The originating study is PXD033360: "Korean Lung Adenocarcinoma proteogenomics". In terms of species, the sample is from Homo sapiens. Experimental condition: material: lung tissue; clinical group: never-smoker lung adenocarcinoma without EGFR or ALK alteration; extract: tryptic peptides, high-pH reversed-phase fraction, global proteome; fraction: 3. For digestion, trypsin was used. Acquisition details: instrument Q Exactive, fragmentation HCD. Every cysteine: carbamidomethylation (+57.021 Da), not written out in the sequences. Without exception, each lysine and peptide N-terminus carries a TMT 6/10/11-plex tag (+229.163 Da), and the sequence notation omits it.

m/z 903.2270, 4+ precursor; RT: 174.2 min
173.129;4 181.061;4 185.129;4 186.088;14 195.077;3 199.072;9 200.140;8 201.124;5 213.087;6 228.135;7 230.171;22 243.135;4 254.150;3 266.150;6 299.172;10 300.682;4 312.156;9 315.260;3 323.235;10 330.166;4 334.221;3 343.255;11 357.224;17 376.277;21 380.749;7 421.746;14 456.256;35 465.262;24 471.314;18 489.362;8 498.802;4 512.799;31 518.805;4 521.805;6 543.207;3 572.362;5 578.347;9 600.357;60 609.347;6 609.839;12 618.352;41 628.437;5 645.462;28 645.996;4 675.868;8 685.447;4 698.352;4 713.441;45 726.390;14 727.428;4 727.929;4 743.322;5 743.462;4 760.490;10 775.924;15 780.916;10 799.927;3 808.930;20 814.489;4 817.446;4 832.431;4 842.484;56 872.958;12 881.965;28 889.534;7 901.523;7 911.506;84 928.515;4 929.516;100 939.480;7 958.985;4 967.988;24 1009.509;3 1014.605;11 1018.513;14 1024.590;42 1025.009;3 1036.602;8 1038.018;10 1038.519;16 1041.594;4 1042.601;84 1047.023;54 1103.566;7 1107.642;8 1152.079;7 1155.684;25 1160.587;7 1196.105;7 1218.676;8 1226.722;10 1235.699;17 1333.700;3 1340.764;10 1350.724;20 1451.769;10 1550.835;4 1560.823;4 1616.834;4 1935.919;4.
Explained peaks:
- 376.277: y1
- 489.362: y2
- 645.462: y3
- 323.235: y3++
- 760.490: y4
- 380.749: y4++
- 889.534: y5
- 1036.602: y6
- 518.805: y6++
- 1107.642: y7
- 1235.699: y8
- 618.352: y8++
- 1350.724: y9
- 675.868: y9++
- 1451.769: y10
- 726.390: y10++
- 1550.835: y11
- 775.924: y11++
- 343.255: b1
- 471.314: b2
- 600.357: b3
- 713.441: b4
- 842.484: b5
- 929.516: b6
- 1042.601: b7
- 1155.684: b8
- 1226.722: b9
- 1340.764: b10
- 628.437: y3-NH3
- 743.462: y4-NH3
- 1218.676: y8-NH3
- 609.347: y8-H2O++
- 609.839: y8-NH3++
- 1333.700: y9-NH3
- 911.506: b6-H2O
- 1024.590: b7-H2O
- 315.260: a1
- 572.362: a3
- 685.447: a4
- 814.489: a5
- 901.523: a6
- 1014.605: a7
- 173.129: internal SL-CO
- 185.129: internal IA
- 186.088: internal AN
- 200.140: internal NL-CO
- 201.124: internal SL
- 228.135: internal NL
- 243.135: internal EL
- 299.172: internal IAN
- 312.156: internal LES-H2O
- 330.166: internal LES
- 230.171: tag ion
Candidate peptides:
1) LQELESLIANLGTGDEM[Oxidation]VTDQAFEDRLK [0.99]
Formula: C150[13C]8H259N37[15N]2O54S; Theoretical neutral mass: 3608.8649 Da; Error: +3.9 ppm; Share of listed intensity explained: 67%; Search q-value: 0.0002; Source protein: Laminin subunit gamma-1 (LAMC1, P11047); Protein positions: 1049-1076; Taxon: Homo sapiens; Residues the ladder does not order: L11-M17